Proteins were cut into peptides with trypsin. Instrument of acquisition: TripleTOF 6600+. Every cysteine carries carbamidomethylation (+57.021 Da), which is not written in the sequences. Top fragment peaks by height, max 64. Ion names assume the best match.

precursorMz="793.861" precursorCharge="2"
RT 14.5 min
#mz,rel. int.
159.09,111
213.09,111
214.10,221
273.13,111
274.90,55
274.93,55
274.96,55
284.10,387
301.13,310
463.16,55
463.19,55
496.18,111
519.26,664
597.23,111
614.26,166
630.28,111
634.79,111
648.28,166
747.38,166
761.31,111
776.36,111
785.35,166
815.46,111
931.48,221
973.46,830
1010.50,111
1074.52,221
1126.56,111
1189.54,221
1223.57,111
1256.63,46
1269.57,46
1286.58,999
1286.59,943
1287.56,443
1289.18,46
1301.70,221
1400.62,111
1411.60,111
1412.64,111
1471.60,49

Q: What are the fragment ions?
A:
519.26  y(4)
747.38  y(6)
973.46  y(8)
1074.52  y(9)
1189.54  y(10)
1286.59  y(11)
1400.62  y(12)
301.13  b(2)
614.26  b(5)
630.28  y(5)-H2O
1269.57  y(11)-NH3
634.79  y(11)-H2O++
284.10  b(2)-NH3
496.18  b(4)-NH3
597.23  b(5)-NH3
273.13  a(2)
785.35  precursor-NH3++
213.09  int PD
159.09  Imm-W

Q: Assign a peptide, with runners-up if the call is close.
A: WNPDTPEVEPQM[Oxidation]K (prob. 0.99)